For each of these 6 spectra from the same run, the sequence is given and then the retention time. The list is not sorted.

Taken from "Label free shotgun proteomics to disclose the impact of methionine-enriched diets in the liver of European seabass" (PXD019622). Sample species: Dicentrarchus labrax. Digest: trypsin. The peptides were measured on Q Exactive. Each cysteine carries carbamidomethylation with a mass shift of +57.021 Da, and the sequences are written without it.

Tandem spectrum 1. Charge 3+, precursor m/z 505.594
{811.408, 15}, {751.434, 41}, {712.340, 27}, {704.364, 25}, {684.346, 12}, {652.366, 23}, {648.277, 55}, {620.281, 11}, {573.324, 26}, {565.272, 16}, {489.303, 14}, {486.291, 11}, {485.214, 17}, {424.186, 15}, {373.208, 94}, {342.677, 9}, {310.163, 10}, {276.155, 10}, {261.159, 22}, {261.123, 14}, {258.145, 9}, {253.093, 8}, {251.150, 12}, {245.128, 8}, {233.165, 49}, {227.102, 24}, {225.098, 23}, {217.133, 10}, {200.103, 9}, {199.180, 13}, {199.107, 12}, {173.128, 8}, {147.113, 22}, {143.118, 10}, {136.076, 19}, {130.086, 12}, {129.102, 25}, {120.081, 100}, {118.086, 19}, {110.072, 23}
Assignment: AQLHDFVMSLPEK (99%)
Explained peaks: 120.08 = immonium F, 373.21 = y3, 712.34 = b6, 573.32 = y5, 129.10 = y1-H2O, 704.36 = y6, 227.10 = PE internal, 225.10 = HD-CO internal, 110.07 = immonium H, 147.11 = y1, 565.27 = b5, 811.41 = b7, 199.11 = PE-CO internal, 251.15 = LH internal, 684.35 = a6, 130.09 = y1-NH3, 486.29 = y4, 276.16 = y2, 258.15 = y2-H2O, 200.10 = b2, 253.09 = HD internal
RT (min): 80.1

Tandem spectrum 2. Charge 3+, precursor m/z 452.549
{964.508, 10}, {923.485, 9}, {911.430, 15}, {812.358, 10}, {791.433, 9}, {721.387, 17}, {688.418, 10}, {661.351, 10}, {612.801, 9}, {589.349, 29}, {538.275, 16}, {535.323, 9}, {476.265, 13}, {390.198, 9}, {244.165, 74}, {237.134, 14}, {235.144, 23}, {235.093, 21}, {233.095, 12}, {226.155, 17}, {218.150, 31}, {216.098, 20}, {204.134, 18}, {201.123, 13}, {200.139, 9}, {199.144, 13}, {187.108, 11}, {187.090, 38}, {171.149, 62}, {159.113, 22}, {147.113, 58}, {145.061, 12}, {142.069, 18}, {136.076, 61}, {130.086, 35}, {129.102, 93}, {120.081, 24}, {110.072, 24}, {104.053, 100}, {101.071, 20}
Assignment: MMEDKENFLAK (99%)
Explained peaks: 104.05 = immonium M, 129.10 = y1-H2O, 147.11 = y1, 130.09 = y1-NH3, 218.15 = y2, 120.08 = immonium F, 235.09 = a2, 721.39 = y6, 538.28 = y9-H2O^2+, 201.12 = y2-NH3, 964.51 = y8, 200.14 = y2-H2O, 612.80 = y10^2+
RT (min): 43.1

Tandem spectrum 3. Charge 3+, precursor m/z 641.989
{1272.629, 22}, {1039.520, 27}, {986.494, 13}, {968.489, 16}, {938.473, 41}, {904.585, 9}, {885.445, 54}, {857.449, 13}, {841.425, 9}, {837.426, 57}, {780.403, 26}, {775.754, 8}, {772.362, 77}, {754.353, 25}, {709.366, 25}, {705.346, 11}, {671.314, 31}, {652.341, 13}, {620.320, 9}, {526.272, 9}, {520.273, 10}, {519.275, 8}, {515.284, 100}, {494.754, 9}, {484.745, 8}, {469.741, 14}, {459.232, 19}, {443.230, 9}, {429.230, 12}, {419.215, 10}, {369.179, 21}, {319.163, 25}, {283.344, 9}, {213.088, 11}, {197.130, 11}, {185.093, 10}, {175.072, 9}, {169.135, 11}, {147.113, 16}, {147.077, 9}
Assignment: SSQRPDTLTTGAGHPVGDK (99%)
Explained peaks: 515.28 = y5, 772.36 = b7, 837.43 = y9, 885.45 = b8, 938.47 = y10, 671.31 = b6, 1039.52 = y11, 780.40 = y8, 754.35 = b7-H2O, 709.37 = y7, 319.16 = y3, 1272.63 = b13, 369.18 = PVGD internal, 459.23 = b4, 147.11 = y1, 968.49 = b9-H2O, 469.74 = y10^2+, 857.45 = a8, 652.34 = y6, 986.49 = b9, 169.14 = PV-CO internal, 213.09 = PD internal, 197.13 = PV internal, 705.35 = b14^2+, 419.22 = y9^2+, 185.09 = PD-CO internal, 175.07 = b2, 147.08 = a2, 443.23 = b8^2+, 484.75 = b9-H2O^2+
RT (min): 22.1

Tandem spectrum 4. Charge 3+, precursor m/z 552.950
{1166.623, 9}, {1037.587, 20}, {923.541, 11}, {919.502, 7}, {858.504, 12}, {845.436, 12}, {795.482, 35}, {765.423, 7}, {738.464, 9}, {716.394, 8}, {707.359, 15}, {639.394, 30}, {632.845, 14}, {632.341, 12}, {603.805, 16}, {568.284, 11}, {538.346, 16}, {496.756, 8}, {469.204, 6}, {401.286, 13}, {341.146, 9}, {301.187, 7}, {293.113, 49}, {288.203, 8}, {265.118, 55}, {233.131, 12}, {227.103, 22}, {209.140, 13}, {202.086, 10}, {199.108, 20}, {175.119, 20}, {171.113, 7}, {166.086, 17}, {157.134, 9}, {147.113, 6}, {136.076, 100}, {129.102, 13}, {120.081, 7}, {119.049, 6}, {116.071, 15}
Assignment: YETPENQGVTHLLR (99%)
Explained peaks: 136.08 = immonium Y, 265.12 = a2, 293.11 = b2, 795.48 = y7, 639.39 = y5, 227.10 = PE internal, 199.11 = TP internal, 1037.59 = y9, 175.12 = y1, 538.35 = y4, 632.85 = y11^2+ iso1, 401.29 = y3, 632.34 = y11^2+, 923.54 = y8, 341.15 = PEN internal, 738.46 = y6, 1166.62 = y10, 288.20 = y2, 171.11 = TP-CO internal, 469.20 = PENQ internal
RT (min): 54.4

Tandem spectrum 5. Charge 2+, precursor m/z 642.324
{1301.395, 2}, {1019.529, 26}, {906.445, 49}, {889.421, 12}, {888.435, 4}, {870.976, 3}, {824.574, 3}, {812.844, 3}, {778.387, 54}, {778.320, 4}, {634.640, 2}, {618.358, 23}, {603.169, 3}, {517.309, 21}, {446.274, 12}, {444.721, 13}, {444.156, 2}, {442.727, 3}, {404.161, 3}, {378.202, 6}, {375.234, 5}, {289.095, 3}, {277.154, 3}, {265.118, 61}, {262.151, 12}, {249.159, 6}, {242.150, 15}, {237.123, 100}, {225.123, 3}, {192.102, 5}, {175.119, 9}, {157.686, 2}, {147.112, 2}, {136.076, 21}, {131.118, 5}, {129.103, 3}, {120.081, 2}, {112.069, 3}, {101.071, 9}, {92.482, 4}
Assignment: TYIQCTAAISR (99%)
Explained peaks: 237.12 = a2, 265.12 = b2, 778.39 = y7, 906.45 = y8, 1019.53 = y9, 618.36 = y6, 136.08 = immonium Y, 517.31 = y5, 242.15 = IQ internal, 444.72 = y8-H2O^2+, 262.15 = y2, 446.27 = y4, 889.42 = y8-NH3, 175.12 = y1, 101.07 = immonium Q, 249.16 = YI-CO internal, 378.20 = b3, 375.23 = y3, 888.44 = y8-H2O, 404.16 = CTAA internal, 277.15 = YI internal, 289.10 = QC internal
RT (min): 44.4

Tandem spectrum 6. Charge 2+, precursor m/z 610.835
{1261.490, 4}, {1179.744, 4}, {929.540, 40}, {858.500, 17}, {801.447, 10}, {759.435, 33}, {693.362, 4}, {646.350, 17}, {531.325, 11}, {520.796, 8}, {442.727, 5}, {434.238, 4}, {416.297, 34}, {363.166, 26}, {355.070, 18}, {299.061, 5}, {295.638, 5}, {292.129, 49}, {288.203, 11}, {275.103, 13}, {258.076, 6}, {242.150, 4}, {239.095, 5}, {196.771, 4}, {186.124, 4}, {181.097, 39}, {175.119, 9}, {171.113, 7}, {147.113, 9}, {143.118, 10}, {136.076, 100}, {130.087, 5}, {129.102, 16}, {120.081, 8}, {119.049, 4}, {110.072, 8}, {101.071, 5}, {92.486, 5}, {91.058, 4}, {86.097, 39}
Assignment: YQAVLDDLRK (99%)
Explained peaks: 136.08 = immonium Y, 292.13 = b2, 929.54 = y8, 86.10 = immonium L/I, 416.30 = y3, 759.44 = y6, 363.17 = b3, 646.35 = y5, 858.50 = y7, 129.10 = y1-H2O, 275.10 = b2-NH3, 531.33 = y4, 143.12 = AV-CO internal, 147.11 = y1, 171.11 = AV internal, 101.07 = immonium Q, 130.09 = y1-NH3
RT (min): 46.9